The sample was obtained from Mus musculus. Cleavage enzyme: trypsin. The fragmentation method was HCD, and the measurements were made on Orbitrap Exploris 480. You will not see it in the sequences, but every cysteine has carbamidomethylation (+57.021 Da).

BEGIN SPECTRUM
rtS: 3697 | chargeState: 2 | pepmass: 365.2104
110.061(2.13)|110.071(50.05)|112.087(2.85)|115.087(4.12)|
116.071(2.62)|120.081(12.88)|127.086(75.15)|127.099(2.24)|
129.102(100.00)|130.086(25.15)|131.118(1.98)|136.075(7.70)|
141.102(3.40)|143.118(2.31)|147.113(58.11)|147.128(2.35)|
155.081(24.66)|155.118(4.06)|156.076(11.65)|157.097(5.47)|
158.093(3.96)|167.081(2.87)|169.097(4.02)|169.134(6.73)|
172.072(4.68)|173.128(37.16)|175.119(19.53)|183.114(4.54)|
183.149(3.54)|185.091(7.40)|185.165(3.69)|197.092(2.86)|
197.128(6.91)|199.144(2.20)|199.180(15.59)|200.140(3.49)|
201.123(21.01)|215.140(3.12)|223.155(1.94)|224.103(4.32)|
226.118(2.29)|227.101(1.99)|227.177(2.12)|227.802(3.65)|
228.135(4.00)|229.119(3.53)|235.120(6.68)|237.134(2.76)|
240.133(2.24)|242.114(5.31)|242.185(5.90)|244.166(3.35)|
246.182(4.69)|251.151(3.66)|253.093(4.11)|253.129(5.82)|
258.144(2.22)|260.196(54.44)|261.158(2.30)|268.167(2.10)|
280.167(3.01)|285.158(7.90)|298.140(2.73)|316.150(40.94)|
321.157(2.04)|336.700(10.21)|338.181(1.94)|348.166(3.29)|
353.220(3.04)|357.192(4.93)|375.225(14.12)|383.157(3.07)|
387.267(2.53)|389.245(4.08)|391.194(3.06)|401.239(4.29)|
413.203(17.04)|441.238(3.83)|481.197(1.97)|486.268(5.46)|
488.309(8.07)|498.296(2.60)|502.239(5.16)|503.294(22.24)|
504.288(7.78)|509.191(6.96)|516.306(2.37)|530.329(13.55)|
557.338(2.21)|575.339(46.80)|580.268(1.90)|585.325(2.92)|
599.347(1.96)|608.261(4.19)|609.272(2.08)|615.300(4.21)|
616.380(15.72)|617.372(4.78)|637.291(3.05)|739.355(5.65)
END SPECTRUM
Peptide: GPSLDIK
Probability: 0.98
Other possibilities: none
Mods: none
Theoretical neutral mass: 728.4069 Da
Precursor mass error: -0.8 ppm
Backbone bonds with an ion: 6 of 6
Protein: AHNAK nucleoprotein (Ahnak, E9Q616)
Position in protein: 2978-2984
Stretches of unproven order: none
Interpreted peaks: 147.113 y1, 260.196 y2, 375.225 y3, 488.309 y4, 575.339 y5, 336.700 y6²⁺, 155.081 b2, 242.114 b3, 129.102 y1-H2O, 130.086 y1-NH3, 242.185 y2-H2O, 224.103 b3-H2O, 127.086 a2, 298.140 internal-SLD-H2O, 316.150 internal-SLD, 413.203 internal-PSLD